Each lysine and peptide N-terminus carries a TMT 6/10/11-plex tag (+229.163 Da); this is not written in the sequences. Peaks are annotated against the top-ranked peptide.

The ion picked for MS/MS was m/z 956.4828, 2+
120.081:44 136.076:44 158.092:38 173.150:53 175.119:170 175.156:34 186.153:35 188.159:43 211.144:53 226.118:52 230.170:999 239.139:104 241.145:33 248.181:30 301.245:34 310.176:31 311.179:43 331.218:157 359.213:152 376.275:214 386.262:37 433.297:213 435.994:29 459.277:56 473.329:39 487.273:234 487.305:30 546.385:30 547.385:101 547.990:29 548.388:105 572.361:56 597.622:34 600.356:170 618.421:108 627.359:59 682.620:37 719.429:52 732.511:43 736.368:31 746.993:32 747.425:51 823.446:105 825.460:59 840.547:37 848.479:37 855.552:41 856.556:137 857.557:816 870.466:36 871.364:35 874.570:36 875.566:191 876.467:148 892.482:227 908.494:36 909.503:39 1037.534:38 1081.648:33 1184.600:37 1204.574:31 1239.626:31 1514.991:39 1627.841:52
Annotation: 120.081 is imm. F, 158.092 is y1-NH3, 175.119 is y1, 230.170 is intact tag, 331.218 is a1, 359.213 is b1, 459.277 is a2, 487.273 is b2, 572.361 is a3, 600.356 is b3, 627.359 is y7-CH4SO, 719.429 is a4, 747.425 is b4, 825.460 is y9-CH4SO, 876.467 is b5, 1204.574 is b8-NH3
Ranking:
* EQIFEM(ox)PTGGAAIM(ox)R, 90%
Calculated monoisotopic mass: 1910.9433 Da; Intensity explained: 40%; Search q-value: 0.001

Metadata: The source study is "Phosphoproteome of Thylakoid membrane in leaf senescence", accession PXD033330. Sample origin: Arabidopsis thaliana. The study asks how the thylakoid kinase STN7 affects leaf senescence in Arabidopsis. Thylakoid membrane proteomes and phosphoproteomes from wild type and stn7 mutant leaves across senescence were compared using 6-plex TMT labelling, with all conditions mixed in each run. Thylakoid membrane proteins digested, TMT 6-plex labelled, mid-pH RPLC fractionated (24 concatenated fractions, 12 combined for Fe3+-NTA IMAC phosphopeptide enrichment); nanoLC (100 cm C18, 240 min gradient) Q Exactive HCD data-dependent acquisition. Sample details: material: leaf thylakoid membrane; extract: phosphopeptides (Fe3+-NTA IMAC enrichment); fraction: 03. Digestion enzyme: trypsin. Data acquired on Q Exactive.